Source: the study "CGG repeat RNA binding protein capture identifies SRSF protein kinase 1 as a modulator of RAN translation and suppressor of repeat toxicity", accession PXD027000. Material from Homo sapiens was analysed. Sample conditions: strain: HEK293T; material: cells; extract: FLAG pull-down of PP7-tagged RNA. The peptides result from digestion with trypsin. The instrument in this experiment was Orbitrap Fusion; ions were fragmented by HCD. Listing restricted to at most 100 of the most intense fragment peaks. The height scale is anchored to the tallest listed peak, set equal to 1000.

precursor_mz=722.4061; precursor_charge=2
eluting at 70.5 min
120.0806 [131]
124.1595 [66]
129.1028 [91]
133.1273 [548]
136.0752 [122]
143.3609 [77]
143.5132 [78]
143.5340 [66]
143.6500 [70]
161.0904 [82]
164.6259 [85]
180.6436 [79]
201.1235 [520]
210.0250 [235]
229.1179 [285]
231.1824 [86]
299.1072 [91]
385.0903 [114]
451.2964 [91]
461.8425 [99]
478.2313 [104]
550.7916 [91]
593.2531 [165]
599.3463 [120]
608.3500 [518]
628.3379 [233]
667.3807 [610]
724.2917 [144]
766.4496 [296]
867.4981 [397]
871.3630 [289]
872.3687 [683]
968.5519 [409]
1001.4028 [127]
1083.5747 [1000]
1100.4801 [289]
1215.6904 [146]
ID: DIK[Label:2H(4)]DTTVGTLSQR[Label:13C(6)] - 0.99
Monoisotopic mass: 1442.7974 Da
Mass error: +0.2 ppm
Bonds covered: 6 of 12
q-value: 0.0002
From protein: 26S proteasome non-ATPase regulatory subunit 7 (PSMD7, P51665)
Residues: 178-190
Species: Homo sapiens
Observed mass: 1442.798 Da
What each peak is:
y10	1083.5747
y6	667.3807
a2	201.1235
y11++	608.3500
y9	968.5519
y8	867.4981
y7	766.4496
b2	229.1179
y11	1215.6904
y11-H2O++	599.3463